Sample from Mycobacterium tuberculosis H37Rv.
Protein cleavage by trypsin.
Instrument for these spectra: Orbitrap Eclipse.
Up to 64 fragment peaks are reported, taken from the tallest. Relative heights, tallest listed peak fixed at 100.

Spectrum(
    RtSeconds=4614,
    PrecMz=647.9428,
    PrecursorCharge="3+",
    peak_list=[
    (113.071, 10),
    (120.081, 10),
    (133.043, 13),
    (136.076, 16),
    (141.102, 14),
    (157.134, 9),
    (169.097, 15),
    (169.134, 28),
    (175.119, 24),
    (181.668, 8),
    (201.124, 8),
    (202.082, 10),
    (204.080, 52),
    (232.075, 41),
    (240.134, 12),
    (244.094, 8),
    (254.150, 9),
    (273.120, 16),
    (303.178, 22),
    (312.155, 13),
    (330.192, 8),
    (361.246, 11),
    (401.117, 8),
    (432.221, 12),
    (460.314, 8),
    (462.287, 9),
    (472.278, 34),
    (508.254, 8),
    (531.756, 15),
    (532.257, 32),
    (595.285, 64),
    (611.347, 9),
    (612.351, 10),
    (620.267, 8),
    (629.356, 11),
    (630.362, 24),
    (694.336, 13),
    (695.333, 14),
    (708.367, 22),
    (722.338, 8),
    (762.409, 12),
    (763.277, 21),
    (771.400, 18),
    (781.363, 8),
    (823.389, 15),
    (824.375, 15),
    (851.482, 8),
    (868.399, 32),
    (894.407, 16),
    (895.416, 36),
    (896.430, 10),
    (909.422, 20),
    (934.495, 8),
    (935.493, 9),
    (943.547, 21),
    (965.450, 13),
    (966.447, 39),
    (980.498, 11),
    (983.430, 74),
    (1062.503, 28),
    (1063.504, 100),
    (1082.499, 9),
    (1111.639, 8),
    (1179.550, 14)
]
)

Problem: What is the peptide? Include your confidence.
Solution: {"AC[+57.0215]IEEC[+57.0215]PVDC[+57.0215]IYEGAR": "almost certain"}

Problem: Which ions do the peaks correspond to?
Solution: 983.430 is y8+, 595.285 is y5+, 204.080 is a2+, 232.075 is b2+, 868.399 is y7+, 175.119 is y1+, 708.367 is y6+, 303.178 is y3+, 763.277 is b6+, 136.076 is Imm-Y, 1179.550 is y10+, 312.155 is internal PVD, 133.043 is Imm-C(cam), 432.221 is y4+, 1082.499 is y9+
Probably co-isolated: C[+57.0215]APAAEWFGER (2+), giving 508.254 is y4+, 694.336 is y5+, 894.407 is y7+, 965.450 is y8+, 1062.503 is y9+